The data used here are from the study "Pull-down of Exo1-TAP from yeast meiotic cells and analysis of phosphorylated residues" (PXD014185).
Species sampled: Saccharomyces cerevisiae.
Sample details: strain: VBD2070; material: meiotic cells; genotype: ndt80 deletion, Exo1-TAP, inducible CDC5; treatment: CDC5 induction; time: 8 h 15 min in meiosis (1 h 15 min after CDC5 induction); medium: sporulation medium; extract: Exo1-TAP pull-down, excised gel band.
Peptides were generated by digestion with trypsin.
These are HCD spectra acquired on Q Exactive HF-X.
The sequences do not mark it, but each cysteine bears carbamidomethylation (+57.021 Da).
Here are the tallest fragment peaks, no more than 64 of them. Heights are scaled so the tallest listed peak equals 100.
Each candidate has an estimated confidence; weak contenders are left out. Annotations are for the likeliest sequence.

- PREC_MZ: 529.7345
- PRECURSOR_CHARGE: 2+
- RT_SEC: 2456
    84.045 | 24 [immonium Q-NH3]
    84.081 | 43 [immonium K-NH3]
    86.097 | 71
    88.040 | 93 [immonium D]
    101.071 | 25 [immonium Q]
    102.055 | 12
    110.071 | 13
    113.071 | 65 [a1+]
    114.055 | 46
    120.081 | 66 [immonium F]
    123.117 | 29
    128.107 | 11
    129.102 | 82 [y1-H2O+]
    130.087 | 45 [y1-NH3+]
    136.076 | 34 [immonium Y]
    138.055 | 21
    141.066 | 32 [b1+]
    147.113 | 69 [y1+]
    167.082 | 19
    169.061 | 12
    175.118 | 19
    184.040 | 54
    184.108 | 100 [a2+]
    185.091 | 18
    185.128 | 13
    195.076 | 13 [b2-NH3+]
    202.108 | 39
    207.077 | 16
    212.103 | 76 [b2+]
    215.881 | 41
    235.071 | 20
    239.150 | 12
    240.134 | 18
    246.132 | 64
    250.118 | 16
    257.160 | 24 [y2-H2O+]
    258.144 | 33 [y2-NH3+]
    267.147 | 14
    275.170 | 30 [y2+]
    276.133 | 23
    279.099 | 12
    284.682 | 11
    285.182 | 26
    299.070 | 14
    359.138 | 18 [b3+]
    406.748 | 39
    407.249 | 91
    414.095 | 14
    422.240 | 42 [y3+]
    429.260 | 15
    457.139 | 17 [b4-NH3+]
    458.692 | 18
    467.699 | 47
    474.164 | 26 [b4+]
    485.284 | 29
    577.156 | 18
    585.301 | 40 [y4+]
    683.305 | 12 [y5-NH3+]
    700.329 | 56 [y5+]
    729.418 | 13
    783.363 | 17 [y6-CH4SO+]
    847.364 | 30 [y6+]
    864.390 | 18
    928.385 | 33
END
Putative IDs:
* (+26)-NAM(ox)DYFQK | 0.85
* something unlisted | 0.15
Precursor mass error: +0.5 ppm
Cleavages seen: 7 of 7
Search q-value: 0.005
Source protein: Exodeoxyribonuclease 1 (EXO1, P39875)
Organism: Saccharomyces cerevisiae
Observed mass: 1057.454 Da
Residues the ladder does not order: none